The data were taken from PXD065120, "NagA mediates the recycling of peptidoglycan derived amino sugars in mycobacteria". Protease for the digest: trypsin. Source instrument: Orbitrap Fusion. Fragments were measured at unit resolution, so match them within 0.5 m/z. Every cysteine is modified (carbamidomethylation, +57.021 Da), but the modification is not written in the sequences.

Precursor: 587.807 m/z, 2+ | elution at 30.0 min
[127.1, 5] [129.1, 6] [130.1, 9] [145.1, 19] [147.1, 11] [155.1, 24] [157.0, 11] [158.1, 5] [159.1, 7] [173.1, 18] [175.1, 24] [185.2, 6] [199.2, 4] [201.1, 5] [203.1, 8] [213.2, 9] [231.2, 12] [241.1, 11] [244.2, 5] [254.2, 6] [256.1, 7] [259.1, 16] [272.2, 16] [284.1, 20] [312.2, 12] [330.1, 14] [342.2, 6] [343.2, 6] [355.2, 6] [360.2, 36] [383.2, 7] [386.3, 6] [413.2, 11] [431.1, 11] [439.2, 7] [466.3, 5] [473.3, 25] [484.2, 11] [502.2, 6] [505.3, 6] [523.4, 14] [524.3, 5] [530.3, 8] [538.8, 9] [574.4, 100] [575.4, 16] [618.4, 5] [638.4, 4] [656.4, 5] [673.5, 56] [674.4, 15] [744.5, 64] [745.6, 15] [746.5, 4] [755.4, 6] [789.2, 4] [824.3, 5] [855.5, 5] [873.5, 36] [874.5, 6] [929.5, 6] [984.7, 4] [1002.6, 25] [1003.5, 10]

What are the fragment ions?
175.1 y1+ +R, 360.2 y3+ +AN, 473.3 y4+ +L, 574.4 y5+ +T, 673.5 y6+ +V, 744.5 y7+ +A, 873.5 y8+ +E, 1002.6 y9+ +E, 173.1 b2+ +AT, 431.1 b4+ +EE, 502.2 b5+ +A, 157.0 y1-H2O+, 272.2 y2-NH3+, 342.2 y3-H2O+, 343.2 y3-NH3+, 656.4 y6-NH3+, 855.5 y8-H2O+, 155.1 b2-H2O+, 284.1 b3-H2O+, 413.2 b4-H2O+, 484.2 b5-H2O+, 145.1 a2+, 575.4 y5+ M+1, 674.4 y6+ M+1, 745.6 y7+ M+1, 874.5 y8+ M+1, 1003.5 y9+ M+1

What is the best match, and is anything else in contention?
ATEEAVTLANR 0.99